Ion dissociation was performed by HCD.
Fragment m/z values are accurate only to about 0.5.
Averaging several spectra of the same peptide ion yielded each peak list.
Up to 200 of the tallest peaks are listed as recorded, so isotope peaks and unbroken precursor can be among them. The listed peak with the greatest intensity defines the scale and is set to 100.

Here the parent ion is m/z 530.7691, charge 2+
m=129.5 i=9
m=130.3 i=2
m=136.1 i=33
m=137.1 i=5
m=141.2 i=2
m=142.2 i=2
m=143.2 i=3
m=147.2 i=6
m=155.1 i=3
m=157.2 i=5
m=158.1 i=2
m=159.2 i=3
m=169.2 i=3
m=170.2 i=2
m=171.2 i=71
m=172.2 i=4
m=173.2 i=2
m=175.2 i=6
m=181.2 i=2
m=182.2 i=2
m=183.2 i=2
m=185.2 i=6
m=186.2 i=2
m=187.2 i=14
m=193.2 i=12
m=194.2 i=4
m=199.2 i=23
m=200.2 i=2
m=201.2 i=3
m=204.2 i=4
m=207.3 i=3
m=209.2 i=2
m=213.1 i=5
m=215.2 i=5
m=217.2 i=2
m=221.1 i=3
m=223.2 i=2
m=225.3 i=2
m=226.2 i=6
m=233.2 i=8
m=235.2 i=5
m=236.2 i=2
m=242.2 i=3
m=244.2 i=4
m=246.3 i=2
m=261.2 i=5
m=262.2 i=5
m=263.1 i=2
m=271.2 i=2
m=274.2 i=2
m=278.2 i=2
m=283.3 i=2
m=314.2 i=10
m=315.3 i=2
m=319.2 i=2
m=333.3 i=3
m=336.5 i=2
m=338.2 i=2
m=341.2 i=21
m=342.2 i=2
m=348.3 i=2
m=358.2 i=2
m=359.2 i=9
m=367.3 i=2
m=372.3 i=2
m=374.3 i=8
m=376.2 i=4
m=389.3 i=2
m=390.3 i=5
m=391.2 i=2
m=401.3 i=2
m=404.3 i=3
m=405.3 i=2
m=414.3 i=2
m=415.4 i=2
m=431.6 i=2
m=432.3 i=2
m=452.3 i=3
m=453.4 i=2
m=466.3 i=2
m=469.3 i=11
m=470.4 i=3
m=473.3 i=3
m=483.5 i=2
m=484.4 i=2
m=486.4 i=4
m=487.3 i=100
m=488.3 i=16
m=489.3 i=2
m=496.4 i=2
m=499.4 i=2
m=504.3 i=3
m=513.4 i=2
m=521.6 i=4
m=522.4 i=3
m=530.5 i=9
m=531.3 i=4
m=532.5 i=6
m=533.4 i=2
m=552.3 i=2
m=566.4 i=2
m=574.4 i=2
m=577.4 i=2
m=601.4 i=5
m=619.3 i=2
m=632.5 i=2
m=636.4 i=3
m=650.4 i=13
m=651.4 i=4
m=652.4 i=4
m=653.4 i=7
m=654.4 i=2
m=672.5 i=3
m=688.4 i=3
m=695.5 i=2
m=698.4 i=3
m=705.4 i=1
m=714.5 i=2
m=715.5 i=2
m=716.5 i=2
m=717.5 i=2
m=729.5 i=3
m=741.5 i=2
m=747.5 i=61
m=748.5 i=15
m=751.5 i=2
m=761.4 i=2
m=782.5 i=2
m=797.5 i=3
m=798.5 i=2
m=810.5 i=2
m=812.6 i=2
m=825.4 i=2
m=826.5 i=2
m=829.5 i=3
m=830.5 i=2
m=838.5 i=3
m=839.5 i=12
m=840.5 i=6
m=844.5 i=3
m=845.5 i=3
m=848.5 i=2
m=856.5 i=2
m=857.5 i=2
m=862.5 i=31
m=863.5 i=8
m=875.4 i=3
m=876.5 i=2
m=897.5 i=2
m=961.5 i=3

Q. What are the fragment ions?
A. imm Y at 136.1 | y1 at 147.2 | a2 at 171.2 | b2-H2O at 181.2 | b2 at 199.2 | y2 at 262.2 | b3 at 314.2 | y3 at 333.3 | y4 at 390.3 | y4 isotope at 391.2 | y5-H2O at 469.3 | y5 at 487.3 | y5 isotope at 488.3 | y6 at 650.4 | y6 isotope at 651.4 | b6-H2O at 653.4 | b6-H2O isotope at 654.4 | y7 at 747.5 | y7 isotope at 748.5 | y8-H2O at 844.5 | y8 at 862.5 | y8 isotope at 863.5 | y9 at 961.5

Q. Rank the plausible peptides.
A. VVDPYPGADK
Conf.: very strong

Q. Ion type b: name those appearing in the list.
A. b2 and b3.

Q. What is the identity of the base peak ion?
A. Peak at m/z 487.3, assigned y5: the last 5 residues (PGADK), charge 1+.

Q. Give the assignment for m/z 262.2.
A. m/z 262.2 is due to y2, that is, the last 2 residues (DK), charge 1+.